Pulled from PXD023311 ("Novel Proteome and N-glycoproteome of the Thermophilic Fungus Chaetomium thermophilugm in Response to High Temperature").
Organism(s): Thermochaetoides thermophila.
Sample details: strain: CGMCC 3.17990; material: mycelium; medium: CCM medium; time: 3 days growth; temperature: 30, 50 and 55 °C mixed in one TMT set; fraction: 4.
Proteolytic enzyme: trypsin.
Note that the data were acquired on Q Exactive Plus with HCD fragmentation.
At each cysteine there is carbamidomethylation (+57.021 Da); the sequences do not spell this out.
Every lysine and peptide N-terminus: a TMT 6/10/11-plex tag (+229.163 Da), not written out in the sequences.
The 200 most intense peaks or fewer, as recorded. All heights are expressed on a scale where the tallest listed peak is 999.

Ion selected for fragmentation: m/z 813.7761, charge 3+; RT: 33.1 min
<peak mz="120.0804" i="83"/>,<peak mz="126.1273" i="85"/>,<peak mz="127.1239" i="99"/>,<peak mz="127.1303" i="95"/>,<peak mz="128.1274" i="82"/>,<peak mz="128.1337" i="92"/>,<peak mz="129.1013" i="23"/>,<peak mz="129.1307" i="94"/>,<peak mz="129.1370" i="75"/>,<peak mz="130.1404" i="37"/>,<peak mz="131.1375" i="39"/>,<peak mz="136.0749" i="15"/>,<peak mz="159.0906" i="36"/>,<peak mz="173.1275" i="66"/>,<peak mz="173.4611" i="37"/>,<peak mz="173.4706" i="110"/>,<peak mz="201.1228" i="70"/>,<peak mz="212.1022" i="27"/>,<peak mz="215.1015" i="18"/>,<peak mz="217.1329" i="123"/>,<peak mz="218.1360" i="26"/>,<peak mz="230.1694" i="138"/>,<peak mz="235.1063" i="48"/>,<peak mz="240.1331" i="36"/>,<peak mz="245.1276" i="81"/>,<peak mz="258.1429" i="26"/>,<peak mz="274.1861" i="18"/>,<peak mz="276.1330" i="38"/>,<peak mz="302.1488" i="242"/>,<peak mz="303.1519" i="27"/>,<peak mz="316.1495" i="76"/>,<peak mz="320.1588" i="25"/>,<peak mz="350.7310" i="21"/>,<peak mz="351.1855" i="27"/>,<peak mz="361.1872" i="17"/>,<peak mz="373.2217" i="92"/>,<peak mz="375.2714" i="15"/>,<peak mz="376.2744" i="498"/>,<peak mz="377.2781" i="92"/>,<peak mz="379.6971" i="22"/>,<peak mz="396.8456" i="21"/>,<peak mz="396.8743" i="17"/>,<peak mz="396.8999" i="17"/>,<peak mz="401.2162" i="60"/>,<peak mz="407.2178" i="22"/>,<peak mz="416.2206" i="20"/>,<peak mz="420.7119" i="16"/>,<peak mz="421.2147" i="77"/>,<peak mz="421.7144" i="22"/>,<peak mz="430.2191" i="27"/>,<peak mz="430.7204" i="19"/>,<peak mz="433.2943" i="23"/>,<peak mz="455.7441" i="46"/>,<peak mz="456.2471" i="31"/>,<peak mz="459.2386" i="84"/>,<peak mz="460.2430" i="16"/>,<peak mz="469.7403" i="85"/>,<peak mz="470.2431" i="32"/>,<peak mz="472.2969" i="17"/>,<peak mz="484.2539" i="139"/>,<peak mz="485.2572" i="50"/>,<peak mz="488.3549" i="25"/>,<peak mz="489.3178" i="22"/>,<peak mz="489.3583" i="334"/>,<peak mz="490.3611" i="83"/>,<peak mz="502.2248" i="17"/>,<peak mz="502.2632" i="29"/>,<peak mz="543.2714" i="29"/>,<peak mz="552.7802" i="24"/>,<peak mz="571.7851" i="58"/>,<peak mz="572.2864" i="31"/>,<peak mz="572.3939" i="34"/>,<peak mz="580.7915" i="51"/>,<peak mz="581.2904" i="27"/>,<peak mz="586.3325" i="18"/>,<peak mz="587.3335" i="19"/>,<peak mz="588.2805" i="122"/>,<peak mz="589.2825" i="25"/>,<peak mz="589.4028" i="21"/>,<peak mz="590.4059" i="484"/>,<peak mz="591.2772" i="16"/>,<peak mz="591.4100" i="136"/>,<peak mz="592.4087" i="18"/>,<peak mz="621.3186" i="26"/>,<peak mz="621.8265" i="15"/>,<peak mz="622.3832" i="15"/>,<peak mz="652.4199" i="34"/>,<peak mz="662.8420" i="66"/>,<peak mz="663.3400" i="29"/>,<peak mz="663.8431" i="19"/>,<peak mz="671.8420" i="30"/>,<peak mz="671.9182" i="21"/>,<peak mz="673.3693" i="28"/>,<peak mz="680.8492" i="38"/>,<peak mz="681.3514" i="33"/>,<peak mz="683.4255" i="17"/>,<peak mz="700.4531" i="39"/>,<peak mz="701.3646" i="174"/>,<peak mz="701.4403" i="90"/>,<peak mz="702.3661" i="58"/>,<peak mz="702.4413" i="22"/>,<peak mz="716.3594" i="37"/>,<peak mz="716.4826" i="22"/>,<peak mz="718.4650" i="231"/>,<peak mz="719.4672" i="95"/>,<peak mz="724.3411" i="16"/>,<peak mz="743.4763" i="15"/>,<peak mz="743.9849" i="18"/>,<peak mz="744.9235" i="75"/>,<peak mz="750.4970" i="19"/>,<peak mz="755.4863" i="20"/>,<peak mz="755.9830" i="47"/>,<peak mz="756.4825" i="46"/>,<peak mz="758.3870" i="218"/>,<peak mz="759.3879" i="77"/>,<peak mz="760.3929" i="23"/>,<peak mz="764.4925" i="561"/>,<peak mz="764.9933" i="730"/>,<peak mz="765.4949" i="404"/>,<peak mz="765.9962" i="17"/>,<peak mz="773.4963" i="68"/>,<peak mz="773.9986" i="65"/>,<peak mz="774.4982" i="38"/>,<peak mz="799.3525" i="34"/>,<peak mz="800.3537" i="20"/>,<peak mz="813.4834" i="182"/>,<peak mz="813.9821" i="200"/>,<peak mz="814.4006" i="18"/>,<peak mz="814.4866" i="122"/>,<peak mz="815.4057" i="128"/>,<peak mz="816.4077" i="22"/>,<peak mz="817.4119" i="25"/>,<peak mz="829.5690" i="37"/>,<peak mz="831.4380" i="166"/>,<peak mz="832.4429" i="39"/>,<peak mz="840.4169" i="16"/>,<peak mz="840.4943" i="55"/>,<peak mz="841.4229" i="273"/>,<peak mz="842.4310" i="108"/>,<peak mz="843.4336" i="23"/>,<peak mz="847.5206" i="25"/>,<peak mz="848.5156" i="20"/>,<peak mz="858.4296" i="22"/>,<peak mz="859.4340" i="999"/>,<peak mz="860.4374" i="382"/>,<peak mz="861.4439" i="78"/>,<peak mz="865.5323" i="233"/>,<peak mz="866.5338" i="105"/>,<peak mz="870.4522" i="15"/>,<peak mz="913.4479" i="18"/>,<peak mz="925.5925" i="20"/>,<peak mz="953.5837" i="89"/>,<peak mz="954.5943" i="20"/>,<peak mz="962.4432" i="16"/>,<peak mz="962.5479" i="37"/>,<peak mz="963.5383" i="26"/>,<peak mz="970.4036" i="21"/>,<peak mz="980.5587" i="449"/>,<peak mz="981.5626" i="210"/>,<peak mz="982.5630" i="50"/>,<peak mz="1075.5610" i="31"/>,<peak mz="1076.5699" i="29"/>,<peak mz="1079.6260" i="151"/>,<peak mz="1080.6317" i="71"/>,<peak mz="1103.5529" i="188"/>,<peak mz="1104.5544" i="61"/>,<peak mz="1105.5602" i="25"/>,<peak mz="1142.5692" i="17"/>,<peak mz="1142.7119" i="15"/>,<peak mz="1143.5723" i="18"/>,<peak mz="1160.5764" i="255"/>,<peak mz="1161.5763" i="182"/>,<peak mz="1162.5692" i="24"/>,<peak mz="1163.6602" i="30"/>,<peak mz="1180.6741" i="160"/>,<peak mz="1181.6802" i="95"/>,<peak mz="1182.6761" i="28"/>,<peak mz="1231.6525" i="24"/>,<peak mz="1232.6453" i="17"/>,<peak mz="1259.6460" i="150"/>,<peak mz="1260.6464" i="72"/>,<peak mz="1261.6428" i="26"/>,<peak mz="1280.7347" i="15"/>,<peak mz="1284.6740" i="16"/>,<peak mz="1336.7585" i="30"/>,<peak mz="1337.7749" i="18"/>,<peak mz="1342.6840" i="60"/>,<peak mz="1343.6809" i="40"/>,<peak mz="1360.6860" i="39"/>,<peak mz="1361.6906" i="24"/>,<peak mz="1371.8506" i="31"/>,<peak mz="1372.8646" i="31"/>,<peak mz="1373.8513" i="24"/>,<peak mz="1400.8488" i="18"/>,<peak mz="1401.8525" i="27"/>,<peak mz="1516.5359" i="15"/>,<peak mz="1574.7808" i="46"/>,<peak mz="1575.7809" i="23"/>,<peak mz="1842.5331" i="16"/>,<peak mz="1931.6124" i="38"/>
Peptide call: NDELGTPFGVTVDFQTLK, 0.99
Elemental formula: C105[13C]8H177N23[15N]2O34
Calculated mass: 2438.3099 Da
Precursor error: -1.4 ppm
Backbone bonds with an ion: 15 of 17
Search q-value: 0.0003
Source protein: glycine--tRNA ligase (CTHT_0023340, G0S4S3)
Residues: 591-608
Species: Chaetomium thermophilum
Precursor neutral mass: 2438.306 Da
Residues whose order the peaks leave open: N1-D2, P7-F8
Peak identities: 120.08 (imm F), 126.13 (reporter), 127.12 (reporter), 127.13 (reporter), 128.13 (reporter), 128.13 (reporter), 129.13 (reporter), 129.14 (reporter), 130.14 (reporter), 131.14 (reporter), 173.13 (int(VT-CO)), 201.12 (int(VT)), 215.10 (int(VD)), 217.13 (int(PF-CO)), 218.14 (int(PF-CO) isotope), 230.17 (tag ion), 240.13 (int(GVT-H2O)), 245.13 (int(PF)), 258.14 (int(GVT)), 276.13 (int(FQ)), 302.15 (int(PFG)), 303.15 (int(PFG) isotope), 316.15 (int(TVD)), 350.73 (y4-H2O++), 376.27 (y1), 377.28 (y1 isotope), 401.22 (int(PFGV)), 459.24 (b2), 460.24 (b2 isotope), 489.36 (y2), 490.36 (y2 isotope), 502.26 (int(PFGVT)), 572.39 (y3-H2O), 588.28 (b3), 589.28 (b3 isotope), 590.41 (y3), 591.41 (y3 isotope), 592.41 (y3 2nd isotope), 673.37 (a4), 700.45 (y4-H2O), 701.36 (b4), 701.44 (y4-NH3), 702.37 (b4 isotope), 702.44 (y4-NH3 isotope), 718.47 (y4), 719.47 (y4 isotope), 758.39 (b5), 759.39 (b5 isotope), 760.39 (b5 2nd isotope), 831.44 (a6), 832.44 (a6 isotope), 841.42 (b6-H2O), 842.43 (b6-H2O isotope), 843.43 (b6-H2O 2nd isotope), 847.52 (y5-H2O), 859.43 (b6), 860.44 (b6 isotope), 861.44 (b6 2nd isotope), 865.53 (y5), 866.53 (y5 isotope), 962.55 (y6-H2O), 963.54 (y6-NH3), 980.56 (y6), 981.56 (y6 isotope), 982.56 (y6 2nd isotope), 1075.56 (a8), 1076.57 (a8 isotope), 1079.63 (y7), 1080.63 (y7 isotope), 1103.55 (b8), 1104.55 (b8 isotope), 1105.56 (b8 2nd isotope), 1142.57 (b9-H2O), 1143.57 (b9-H2O isotope), 1160.58 (b9), 1161.58 (b9 isotope), 1180.67 (y8), 1181.68 (y8 isotope), 1182.68 (y8 2nd isotope), 1231.65 (a10), 1232.65 (a10 isotope), 1259.65 (b10), 1260.65 (b10 isotope), 1261.64 (b10 2nd isotope), 1336.76 (y10), 1342.68 (b11-H2O), 1343.68 (b11-H2O isotope), 1360.69 (b11), 1361.69 (b11 isotope), 1574.78 (b13), 1575.78 (b13 isotope)